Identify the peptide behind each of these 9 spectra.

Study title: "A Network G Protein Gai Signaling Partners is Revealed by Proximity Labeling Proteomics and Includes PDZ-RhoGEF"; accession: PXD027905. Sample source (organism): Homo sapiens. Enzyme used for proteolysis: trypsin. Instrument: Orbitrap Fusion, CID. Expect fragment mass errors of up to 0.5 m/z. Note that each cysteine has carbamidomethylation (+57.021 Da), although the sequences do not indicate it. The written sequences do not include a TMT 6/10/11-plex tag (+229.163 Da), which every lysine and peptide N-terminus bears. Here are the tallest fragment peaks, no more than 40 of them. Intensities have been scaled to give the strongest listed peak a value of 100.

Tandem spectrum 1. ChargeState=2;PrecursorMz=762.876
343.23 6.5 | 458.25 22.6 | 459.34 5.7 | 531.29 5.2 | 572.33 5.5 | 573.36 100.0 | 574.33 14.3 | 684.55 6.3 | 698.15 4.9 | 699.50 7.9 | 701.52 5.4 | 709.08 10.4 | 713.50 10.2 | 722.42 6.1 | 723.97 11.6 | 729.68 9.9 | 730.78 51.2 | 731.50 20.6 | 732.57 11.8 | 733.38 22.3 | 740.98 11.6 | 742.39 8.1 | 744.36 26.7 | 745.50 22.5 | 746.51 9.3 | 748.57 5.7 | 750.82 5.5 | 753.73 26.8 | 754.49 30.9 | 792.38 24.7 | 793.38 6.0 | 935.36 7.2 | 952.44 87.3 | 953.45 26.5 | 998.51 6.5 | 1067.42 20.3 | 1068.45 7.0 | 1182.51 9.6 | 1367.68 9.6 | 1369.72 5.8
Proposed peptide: LDDCPPAHTNR [high]
Molecular formula: C60[13C]4H102N19[15N]O21S
Bonds covered: 5 of 10
Fragment annotation: {"b1": 343.23, "b2": 458.25, "b2+i": 459.34, "b3": 573.36, "b3+i": 574.33, "b4": 733.38, "precursor-18(2+)": 753.73, "y7": 792.38, "y7+i": 793.38, "y8-17": 935.36, "y8": 952.44, "y8+i": 953.45, "b7": 998.51, "y9": 1067.42, "y9+i": 1068.45, "y10": 1182.51}

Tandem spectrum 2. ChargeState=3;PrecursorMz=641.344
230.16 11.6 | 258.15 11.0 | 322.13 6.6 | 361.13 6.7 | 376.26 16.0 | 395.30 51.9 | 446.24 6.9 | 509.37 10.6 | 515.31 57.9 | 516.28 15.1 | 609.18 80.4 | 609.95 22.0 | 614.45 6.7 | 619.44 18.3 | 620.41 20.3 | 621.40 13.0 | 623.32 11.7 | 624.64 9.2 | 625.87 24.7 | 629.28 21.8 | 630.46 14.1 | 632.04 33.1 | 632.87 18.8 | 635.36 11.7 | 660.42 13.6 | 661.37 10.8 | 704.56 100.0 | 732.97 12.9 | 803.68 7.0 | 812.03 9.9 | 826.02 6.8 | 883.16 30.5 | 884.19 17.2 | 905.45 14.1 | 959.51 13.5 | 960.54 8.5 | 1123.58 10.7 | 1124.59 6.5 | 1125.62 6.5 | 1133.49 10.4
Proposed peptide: SKDVEFQDGWPR [high]
Molecular formula: C81[13C]8H134N20[15N]2O25
Bonds covered: 7 of 11
Fragment annotation: {"y4(2+)": 258.15, "b3(2+)": 395.30, "b5(2+) or y8-17(2+)": 509.37, "y4": 515.31, "y4+i": 516.28, "y10(2+)": 624.64, "precursor-18(3+)": 635.36, "b8(2+)": 704.56, "b9(2+)": 732.97, "y11(2+)": 803.68, "b10(2+)": 826.02, "y7": 905.45, "y9": 1133.49}

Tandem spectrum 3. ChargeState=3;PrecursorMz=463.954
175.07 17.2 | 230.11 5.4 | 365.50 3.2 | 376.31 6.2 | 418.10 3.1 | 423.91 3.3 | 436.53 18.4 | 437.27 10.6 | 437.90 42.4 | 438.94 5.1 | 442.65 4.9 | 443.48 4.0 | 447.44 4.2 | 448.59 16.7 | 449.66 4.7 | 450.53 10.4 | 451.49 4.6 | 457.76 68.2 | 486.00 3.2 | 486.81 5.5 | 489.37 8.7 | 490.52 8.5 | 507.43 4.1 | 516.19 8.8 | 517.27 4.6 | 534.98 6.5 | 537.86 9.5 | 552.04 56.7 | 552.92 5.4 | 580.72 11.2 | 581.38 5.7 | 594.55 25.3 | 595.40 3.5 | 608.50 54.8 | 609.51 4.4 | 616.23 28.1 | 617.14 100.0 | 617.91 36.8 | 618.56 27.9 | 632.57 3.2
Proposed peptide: GMVKPMIR [high]
Molecular formula: C56[13C]8H114N14[15N]2O13S2
Bonds covered: 5 of 7
Fragment annotation: {"y1": 175.07, "b2": 418.10, "y5(2+)": 437.27, "a3": 489.37, "y4": 516.19, "b6(2+)": 552.04, "b7(2+)": 608.50}

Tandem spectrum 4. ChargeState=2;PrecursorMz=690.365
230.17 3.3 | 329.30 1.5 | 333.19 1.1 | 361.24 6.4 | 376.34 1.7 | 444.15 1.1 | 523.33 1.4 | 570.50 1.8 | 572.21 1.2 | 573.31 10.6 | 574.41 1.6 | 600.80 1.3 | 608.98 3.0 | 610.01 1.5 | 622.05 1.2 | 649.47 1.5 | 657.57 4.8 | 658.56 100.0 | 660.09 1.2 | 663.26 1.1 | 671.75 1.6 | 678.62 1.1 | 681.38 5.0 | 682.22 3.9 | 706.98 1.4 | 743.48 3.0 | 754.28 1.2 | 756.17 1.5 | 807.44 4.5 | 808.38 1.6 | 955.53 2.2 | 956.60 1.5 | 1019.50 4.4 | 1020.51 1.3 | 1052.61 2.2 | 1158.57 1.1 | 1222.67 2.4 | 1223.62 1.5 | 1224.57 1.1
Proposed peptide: MPDM[Oxidation]HFK [high]
Molecular formula: C56[13C]8H100N12[15N]2O15S2
Bonds covered: 4 of 6
Fragment annotation: {"b1": 361.24, "y1": 376.34, "y2": 523.33, "b3": 573.31, "b3+i": 574.41, "precursor-18(2+)": 681.38, "y4": 807.44, "y4+i": 808.38, "y6": 1019.50, "y6+i": 1020.51}

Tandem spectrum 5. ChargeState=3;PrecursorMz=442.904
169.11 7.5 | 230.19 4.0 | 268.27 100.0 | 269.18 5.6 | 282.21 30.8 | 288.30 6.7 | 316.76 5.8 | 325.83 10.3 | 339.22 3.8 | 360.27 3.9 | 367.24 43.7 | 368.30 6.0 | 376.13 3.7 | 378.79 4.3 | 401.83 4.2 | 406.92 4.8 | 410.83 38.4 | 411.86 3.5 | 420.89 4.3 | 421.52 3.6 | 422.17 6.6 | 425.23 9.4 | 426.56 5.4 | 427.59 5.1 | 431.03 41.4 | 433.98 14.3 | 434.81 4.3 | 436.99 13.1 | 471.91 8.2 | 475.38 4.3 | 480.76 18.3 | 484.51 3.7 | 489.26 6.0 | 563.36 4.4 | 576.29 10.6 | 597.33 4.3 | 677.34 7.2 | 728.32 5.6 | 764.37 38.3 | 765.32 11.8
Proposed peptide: HPVSTSENAR [high]
Molecular formula: C52[13C]4H92N17[15N]O19
Bonds covered: 6 of 9
Fragment annotation: {"b3(2+)": 282.21, "b4(2+)": 325.83, "y3": 360.27, "b1": 367.24, "b1+i": 368.30, "b5(2+)": 376.13, "b6-18(2+)": 410.83, "precursor-18(3+)": 436.99, "y9-18(2+)": 471.91, "y9(2+)": 480.76, "b7(2+)": 484.51, "y4": 489.26, "b3": 563.36, "y5": 576.29, "y6": 677.34, "y7": 764.37, "y7+i": 765.32}

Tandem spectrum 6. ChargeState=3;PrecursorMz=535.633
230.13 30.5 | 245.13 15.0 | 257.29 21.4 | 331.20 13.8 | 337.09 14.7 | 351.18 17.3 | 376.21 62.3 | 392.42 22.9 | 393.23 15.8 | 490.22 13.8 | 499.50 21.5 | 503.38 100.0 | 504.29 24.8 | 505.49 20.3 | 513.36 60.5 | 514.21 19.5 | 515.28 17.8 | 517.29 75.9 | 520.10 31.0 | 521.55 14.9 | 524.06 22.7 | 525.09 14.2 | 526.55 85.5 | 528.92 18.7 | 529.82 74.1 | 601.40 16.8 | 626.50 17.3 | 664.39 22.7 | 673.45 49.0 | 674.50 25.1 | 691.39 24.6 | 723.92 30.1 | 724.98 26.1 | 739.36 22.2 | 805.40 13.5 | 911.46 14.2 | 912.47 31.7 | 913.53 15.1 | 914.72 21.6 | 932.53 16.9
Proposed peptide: SSLSSLQCHK [high]
Molecular formula: C62[13C]8H119N17[15N]2O21S
Bonds covered: 5 of 9
Fragment annotation: {"y2(2+)": 257.29, "y1 or a2": 376.21, "y2": 513.36, "y2+i": 514.21, "b3": 517.29, "precursor-18(3+)": 529.82, "y8(2+)": 601.40, "y3": 673.45, "y3+i": 674.50, "b5": 691.39, "b7": 932.53}

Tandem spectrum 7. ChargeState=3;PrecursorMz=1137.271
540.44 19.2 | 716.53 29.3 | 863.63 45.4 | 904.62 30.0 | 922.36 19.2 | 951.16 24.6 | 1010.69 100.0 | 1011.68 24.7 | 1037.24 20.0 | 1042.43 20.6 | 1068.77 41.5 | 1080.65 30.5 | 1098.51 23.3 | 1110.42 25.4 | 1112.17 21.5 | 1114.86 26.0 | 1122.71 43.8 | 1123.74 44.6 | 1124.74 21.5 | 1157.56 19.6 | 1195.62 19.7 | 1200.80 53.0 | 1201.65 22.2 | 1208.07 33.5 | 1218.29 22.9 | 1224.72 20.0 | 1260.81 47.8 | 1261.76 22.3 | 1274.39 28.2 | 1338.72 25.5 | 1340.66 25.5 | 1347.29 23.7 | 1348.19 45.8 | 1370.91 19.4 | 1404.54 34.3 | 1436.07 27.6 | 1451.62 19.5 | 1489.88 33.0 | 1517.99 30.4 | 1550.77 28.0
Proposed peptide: FYPENAEEELVQEITQHLFFLQVK [high]
Molecular formula: C154[13C]8H243N33[15N]2O45
Bonds covered: 13 of 23
Fragment annotation: {"b2": 540.44, "y4": 716.53, "y5": 863.63, "b13(2+)": 904.62, "y6": 1010.69, "b7": 1080.65, "y7": 1123.74, "y7+i": 1124.74, "b18(2+)": 1200.80, "y8": 1260.81, "y8+i": 1261.76, "b19(2+)": 1274.39, "b9 or b20-18(2+)": 1338.72, "y9-18": 1370.91, "b21(2+)": 1404.54, "y22(2+)": 1436.07, "b10": 1451.62, "y10": 1489.88, "b23(2+)": 1517.99, "b11": 1550.77}

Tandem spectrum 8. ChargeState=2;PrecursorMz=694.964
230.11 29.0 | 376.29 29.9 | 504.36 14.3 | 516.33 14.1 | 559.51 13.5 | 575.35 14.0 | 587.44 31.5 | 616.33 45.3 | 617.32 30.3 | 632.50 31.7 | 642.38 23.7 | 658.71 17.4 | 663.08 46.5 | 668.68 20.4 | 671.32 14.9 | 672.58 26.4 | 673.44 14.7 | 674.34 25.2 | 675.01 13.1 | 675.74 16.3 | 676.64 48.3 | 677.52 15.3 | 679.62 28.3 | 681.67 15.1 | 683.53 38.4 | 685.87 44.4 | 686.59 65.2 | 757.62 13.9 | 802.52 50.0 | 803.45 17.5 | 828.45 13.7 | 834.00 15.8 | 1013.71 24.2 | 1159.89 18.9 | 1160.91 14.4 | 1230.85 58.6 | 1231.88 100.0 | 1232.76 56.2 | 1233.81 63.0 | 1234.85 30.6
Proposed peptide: KGLGAQK [high]
Molecular formula: C54[13C]12H116N13[15N]3O15
Bonds covered: 5 of 6
Fragment annotation: {"y1": 376.29, "y2": 504.36, "a1": 559.51, "y3": 575.35, "b1": 587.44, "a2": 616.33, "y4": 632.50, "precursor-18(2+)": 685.87, "b3": 757.62, "y6": 802.52, "y6+i": 803.45, "b6": 1013.71}

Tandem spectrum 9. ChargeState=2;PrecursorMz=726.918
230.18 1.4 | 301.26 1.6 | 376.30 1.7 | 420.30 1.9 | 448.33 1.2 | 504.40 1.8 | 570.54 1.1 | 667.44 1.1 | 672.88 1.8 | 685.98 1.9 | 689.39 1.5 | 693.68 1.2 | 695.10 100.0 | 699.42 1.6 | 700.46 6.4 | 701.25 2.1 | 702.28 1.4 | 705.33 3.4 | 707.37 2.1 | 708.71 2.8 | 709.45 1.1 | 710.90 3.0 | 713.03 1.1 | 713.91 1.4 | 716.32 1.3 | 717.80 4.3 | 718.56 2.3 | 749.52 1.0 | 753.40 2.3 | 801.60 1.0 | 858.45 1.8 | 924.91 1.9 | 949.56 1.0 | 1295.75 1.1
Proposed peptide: AFM[Oxidation]GTPVQK [fairly high]
Molecular formula: C60[13C]8H111N13[15N]2O17S
Bonds covered: 3 of 8
Fragment annotation: {"y1": 376.30, "y2": 504.40, "y4": 700.46, "precursor-18(2+)": 717.80, "b5": 753.40, "b7": 949.56}